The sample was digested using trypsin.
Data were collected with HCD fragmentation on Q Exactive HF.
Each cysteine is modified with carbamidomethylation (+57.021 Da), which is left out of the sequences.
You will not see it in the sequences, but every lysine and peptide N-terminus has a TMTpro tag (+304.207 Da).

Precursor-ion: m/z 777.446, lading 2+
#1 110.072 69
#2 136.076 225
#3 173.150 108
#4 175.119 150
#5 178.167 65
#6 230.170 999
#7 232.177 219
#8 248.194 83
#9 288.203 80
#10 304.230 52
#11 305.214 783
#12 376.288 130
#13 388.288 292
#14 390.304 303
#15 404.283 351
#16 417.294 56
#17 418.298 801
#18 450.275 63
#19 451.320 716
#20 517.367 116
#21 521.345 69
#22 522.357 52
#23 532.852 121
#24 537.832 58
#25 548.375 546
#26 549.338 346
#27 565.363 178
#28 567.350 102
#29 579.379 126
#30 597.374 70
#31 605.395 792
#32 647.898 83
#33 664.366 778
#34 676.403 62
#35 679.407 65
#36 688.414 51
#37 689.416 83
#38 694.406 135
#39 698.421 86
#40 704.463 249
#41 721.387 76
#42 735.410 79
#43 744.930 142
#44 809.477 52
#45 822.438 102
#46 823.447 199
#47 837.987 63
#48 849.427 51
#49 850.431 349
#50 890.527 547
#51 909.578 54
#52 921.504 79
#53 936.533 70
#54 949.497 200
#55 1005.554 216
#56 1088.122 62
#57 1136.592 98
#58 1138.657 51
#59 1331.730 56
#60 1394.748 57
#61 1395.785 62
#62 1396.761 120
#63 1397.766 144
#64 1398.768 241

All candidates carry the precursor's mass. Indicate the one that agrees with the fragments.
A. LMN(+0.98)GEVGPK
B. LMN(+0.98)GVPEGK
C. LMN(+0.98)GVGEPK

Answer: A
Matched b and y fragment ions: 13 for A, 8 for B and 9 for C.

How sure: secure
Labelled peaks: 451.320 [y1 +K], 548.375 [y2 +P], 605.395 [y3 +G], 704.463 [y4 +V], 890.527 [y6 +GE], 1005.554 [y7 +N(+0.98)], 1136.592 [y8 +M], 418.298 [b1 +L], 549.338 [b2 +M], 664.366 [b3 +N(+0.98)], 721.387 [b4 +G], 850.431 [b5 +E], 949.497 [b6 +V], 390.304 [a1], 521.345 [a2], 822.438 [a5], 921.504 [a6], 305.214 [intact tag]